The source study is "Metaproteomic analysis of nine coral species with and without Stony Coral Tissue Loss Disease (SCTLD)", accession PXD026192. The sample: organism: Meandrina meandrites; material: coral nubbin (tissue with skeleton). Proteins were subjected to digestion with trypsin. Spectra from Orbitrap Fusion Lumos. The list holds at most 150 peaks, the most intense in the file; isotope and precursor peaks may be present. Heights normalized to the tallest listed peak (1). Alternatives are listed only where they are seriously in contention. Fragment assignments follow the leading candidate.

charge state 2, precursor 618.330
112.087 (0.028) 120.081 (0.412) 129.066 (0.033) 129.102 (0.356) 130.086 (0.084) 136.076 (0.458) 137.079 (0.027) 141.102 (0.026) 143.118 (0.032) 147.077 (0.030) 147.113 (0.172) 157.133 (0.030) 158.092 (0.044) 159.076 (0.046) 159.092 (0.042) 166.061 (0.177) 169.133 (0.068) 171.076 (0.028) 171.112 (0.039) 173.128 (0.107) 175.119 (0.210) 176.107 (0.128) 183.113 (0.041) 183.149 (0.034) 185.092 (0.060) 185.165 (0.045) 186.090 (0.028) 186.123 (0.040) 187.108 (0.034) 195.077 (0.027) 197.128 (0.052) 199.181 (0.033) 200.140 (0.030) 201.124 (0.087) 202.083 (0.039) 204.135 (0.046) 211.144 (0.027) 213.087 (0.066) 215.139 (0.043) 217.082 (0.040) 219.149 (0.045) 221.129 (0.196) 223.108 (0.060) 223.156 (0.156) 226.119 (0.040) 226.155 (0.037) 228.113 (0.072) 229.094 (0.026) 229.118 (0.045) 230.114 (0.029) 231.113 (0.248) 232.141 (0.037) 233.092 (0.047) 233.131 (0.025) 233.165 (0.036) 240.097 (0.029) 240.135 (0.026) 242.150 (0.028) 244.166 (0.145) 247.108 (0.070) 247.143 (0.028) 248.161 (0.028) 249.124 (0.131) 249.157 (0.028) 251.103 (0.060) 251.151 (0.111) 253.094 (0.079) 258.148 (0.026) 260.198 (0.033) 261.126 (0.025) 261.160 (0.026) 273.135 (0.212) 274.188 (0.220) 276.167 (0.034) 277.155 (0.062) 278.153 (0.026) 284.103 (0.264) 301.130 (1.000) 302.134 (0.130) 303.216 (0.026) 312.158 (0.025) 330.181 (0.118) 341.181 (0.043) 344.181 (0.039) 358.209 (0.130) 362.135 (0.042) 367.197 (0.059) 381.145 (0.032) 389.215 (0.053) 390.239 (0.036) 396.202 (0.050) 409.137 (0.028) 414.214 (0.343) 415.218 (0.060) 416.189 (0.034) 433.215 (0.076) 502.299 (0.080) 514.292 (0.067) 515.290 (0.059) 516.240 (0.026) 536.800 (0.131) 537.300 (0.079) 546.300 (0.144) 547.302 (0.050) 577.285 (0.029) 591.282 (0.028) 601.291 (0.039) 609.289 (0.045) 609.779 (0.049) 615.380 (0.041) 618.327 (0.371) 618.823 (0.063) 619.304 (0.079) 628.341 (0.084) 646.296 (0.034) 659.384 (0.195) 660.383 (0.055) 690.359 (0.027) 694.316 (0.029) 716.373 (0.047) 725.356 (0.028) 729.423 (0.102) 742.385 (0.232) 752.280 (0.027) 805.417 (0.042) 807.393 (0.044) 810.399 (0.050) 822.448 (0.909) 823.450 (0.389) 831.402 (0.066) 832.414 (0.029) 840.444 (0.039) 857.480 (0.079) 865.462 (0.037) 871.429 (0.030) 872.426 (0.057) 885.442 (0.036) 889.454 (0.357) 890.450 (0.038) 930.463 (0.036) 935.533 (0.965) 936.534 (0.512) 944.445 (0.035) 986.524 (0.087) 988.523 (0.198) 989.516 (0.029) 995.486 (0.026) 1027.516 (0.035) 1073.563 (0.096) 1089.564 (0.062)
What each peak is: 112.087: immonium R-NH3, 136.076: immonium Y, 137.079: immonium Y iso1, 158.092: y1-NH3, 175.119: y1, 202.083: int. NS, 223.156: int. HI-CO, 232.141: y2, 251.151: int. HI, 273.135: a2, 277.155: int. IY, 301.130: b2, 302.134: b2 iso1, 390.239: int. IYL, 396.202: b3-H2O, 414.214: b3, 415.218: b3 iso1, 416.189: y4-NH3, 433.215: y4, 536.800: y9^2, 537.300: y9^2 iso1, 546.300: y5, 547.302: y5 iso1, 618.327: p^2, 618.823: p^2 iso1, 659.384: y6, 660.383: y6 iso1, 690.359: b5, 805.417: y7-NH3, 822.448: y7, 823.450: y7 iso1, 935.533: y8, 936.534: y8 iso1
Peptide call: YHIYLLNSGR (near certain)
PTMs: none; Molecular formula: C57H86N16O15; Calculated mass: 1234.6459 Da; Intensity explained: 47%; Bond coverage: 8 of 9; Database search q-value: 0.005; Measured neutral mass: 1234.645 Da; Termini: one end was not made by the enzyme; Order not shown by the fragments: N7-S8